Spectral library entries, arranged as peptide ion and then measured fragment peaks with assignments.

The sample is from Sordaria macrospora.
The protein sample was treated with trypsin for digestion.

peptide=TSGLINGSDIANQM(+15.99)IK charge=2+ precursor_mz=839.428
1206.57 ... 999 [y11]; 1142.58 ... 674 [y11-CH4SO]; 331.20 ... 648 [a4]; 359.19 ... 643 [b4]; 1092.54 ... 613 [y10];
246.11 ... 486 [b3]; 720.37 ... 442 [y6]; 1319.66 ... 373 [y12]; 228.10 ... 366 [b3-H2O]; 1028.53 ... 343 [y10-CH4SO];
1255.66 ... 258 [y12-CH4SO]; 948.48 ... 258 [y8]; 1189.55 ... 242 [y11-NH3]; 724.46 ... 231; 833.45 ... 220 [y7];
649.34 ... 217 [y5]; 1035.51 ... 198 [y9]; 1125.54 ... 161 [b12-H2O]; 472.28 ... 155 [b5]; 341.18 ... 149 [b4-H2O];
656.38 ... 136 [y6-CH4SO]; 407.23 ... 135 [y3]; 258.14 ... 132 [internal SGL]; 884.49 ... 121 [y8-CH4SO]; 444.28 ... 120 [a5];
971.52 ... 111 [y9-CH4SO]; 454.27 ... 106 [b5-H2O]; 769.47 ... 98; 535.29 ... 86 [y4]; 189.09 ... 85 [b2];
1302.65 ... 85; 569.30 ... 84 [b6-NH3]; 585.34 ... 82 [y5-CH4SO]; 171.08 ... 67 [b2-H2O]; 143.12 ... 59 [internal GL-CO];
147.11 ... 56 [y1]; 1238.65 ... 54; 313.19 ... 50; 228.13 ... 49 [internal IN]; 456.21 ... 49;
197.41 ... 47; 260.20 ... 46 [y2]; 284.20 ... 42 [internal GLI]; 1330.63 ... 36; 1188.57 ... 35 [y11-H2O];
518.27 ... 34; 632.31 ... 32 [y5-NH3]; 703.35 ... 31 [y6-NH3]; 513.23 ... 30; 343.23 ... 30 [y3-CH4SO];
471.29 ... 30 [y4-CH4SO]; 568.31 ... 30 [b6-H2O]; 1011.52 ... 29 [b11-H2O]; 161.09 ... 29 [a2]; 487.21 ... 29;
1171.53 ... 28; 1143.61 ... 27; 371.23 ... 27 [internal SGLI]; 830.91 ... 27 [p-NH3^2+]; 199.18 ... 27;
541.30 ... 26; 171.11 ... 26 [internal GL]; 427.26 ... 25; 1320.65 ... 24
Probability: 99%

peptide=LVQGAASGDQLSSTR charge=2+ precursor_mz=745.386
1149.55 ... 999 [y12]; 950.45 ... 885 [y9]; 1021.49 ... 808 [y10]; 863.42 ... 576 [y8]; 630.30 ... 391 [y13-H2O^2+];
185.16 ... 383 [a2]; 691.37 ... 299 [y6]; 1277.61 ... 289 [y13]; 1092.52 ... 240 [y11]; 1140.56 ... 221;
213.16 ... 218 [b2]; 450.23 ... 215 [y4]; 1260.59 ... 166 [y13-NH3]; 513.24 ... 142; 341.22 ... 127 [b3];
806.40 ... 125 [y7]; 563.31 ... 121 [y5]; 1259.59 ... 112 [y13-H2O]; 570.78 ... 104; 186.09 ... 103 [internal QG];
322.15 ... 92; 363.20 ... 89 [y3]; 129.10 ... 87; 311.13 ... 80; 175.12 ... 76 [y1];
598.26 ... 68; 530.25 ... 59; 328.16 ... 58 [internal QGAA]; 932.44 ... 57 [y9-H2O]; 398.24 ... 57 [b4];
1003.48 ... 57 [y10-H2O]; 169.10 ... 55; 469.28 ... 55 [b5]; 400.27 ... 52; 228.13 ... 52 [internal VQ];
674.34 ... 51 [y6-NH3]; 136.08 ... 48; 313.15 ... 46; 141.10 ... 44; 398.17 ... 42;
305.13 ... 38; 240.10 ... 38; 310.15 ... 34; 283.14 ... 34; 1132.50 ... 31;
380.15 ... 30; 888.90 ... 30; 370.21 ... 28; 256.13 ... 28; 922.45 ... 27;
1093.51 ... 27; 242.15 ... 27 [internal QL]; 304.16 ... 25; 441.29 ... 24; 1183.47 ... 24;
759.36 ... 24; 1009.48 ... 22; 212.10 ... 22; 110.07 ... 21; 301.06 ... 21;
1012.47 ... 21; 200.10 ... 21 [internal GAA]; 198.52 ... 20; 311.17 ... 19
Probability: 99%

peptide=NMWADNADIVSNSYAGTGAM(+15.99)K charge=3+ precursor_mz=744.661
651.31 ... 999 [y7]; 580.28 ... 893 [y6]; 1102.49 ... 879 [y11]; 918.34 ... 720 [b8]; 170.09 ... 677;
432.17 ... 608 [b3]; 218.10 ... 599 [a2]; 159.09 ... 563 [immonium W]; 814.39 ... 524 [y8]; 259.09 ... 519;
1038.48 ... 516 [y11-CH4SO]; 246.09 ... 480 [b2]; 587.32 ... 449 [y7-CH4SO]; 969.43 ... 446; 644.36 ... 416;
820.36 ... 375; 516.28 ... 364 [y6-CH4SO]; 933.44 ... 348; 912.40 ... 330; 951.44 ... 326;
901.39 ... 322; 422.21 ... 306 [y4]; 750.38 ... 302 [y8-CH4SO]; 872.46 ... 302; 837.41 ... 297 [y9-CH4SO];
1015.44 ... 290 [y10]; 1085.45 ... 285 [y11-NH3]; 1201.56 ... 275 [y12]; 1117.49 ... 275; 1014.39 ... 256 [b9-NH3];
503.20 ... 225 [b4]; 1031.42 ... 217 [b9]; 803.31 ... 196 [b7]; 294.15 ... 191 [y2]; 673.25 ... 189;
1084.46 ... 188 [y11-H2O]; 1137.54 ... 184; 354.17 ... 183; 487.18 ... 180; 301.11 ... 170 [internal ADN];
786.30 ... 164 [b7-NH3]; 939.47 ... 162; 372.17 ... 152; 512.32 ... 151; 1021.45 ... 148;
1262.60 ... 140; 523.25 ... 139 [y5]; 185.16 ... 138; 371.17 ... 135; 202.08 ... 130 [internal SN];
997.39 ... 115; 358.21 ... 115 [y4-CH4SO]; 416.14 ... 110 [internal DNAD]; 1116.47 ... 109; 271.10 ... 108;
732.27 ... 106 [b6]; 199.18 ... 105; 365.18 ... 105 [y3]; 231.10 ... 103; 1314.63 ... 99 [y13];
952.40 ... 95; 218.15 ... 88; 443.25 ... 84; 877.39 ... 79
Probability: 99%